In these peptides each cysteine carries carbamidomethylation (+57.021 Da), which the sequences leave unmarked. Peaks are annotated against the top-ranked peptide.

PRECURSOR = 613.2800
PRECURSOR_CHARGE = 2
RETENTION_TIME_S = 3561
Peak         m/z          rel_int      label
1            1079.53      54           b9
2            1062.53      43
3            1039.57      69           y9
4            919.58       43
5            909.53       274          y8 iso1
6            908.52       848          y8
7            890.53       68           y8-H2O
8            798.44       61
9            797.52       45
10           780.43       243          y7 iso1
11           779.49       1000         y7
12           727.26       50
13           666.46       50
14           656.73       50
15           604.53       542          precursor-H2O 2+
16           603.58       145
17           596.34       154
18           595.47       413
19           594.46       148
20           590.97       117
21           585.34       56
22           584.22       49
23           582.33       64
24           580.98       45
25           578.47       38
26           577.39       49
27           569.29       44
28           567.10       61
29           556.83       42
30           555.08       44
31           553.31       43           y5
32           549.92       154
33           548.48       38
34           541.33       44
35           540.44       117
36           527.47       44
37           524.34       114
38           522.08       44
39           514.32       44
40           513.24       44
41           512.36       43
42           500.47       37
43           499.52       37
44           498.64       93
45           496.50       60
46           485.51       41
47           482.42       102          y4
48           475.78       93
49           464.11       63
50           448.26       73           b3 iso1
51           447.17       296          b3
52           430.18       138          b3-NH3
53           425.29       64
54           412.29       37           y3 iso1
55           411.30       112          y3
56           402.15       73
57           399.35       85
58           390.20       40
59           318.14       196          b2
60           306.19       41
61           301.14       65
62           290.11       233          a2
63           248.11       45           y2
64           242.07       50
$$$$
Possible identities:
  WMEPEAAYTK (near certain)
PTMs: none
Formula: C56H80N12O17S
Calculated monoisotopic mass: 1224.5485 Da
Precursor mass error: -2.5 ppm
Matched intensity: 57%
Cleavage: one end was not made by the enzyme
Residues the ladder does not order: P4-E5

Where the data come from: Sample from Myxococcus xanthus DK 1622. Proteomics of Myxococcus xanthus colony boundaries formed between wild-type DK1622 and the incompatible immunity mutant ΔMXAN_0049 on agar plates. Cells from the boundary zone are compared with cells from non-boundary interaction zones (DK1622 against DK1622 and ΔMXAN_0049 against ΔMXAN_0049), with three biological replicates each. Sample conditions: strain: DK1622; material: colony cells from interaction zone; medium: CTT agar (1.5%); pairing: wild type with wild type (non-boundary); genotype: wild type. Peptides were generated by digestion with trypsin. The peptide ions were fragmented by CID; the mass spectrometer was LTQ Orbitrap Velos. MS2 resolution: low (0.5 m/z tolerance).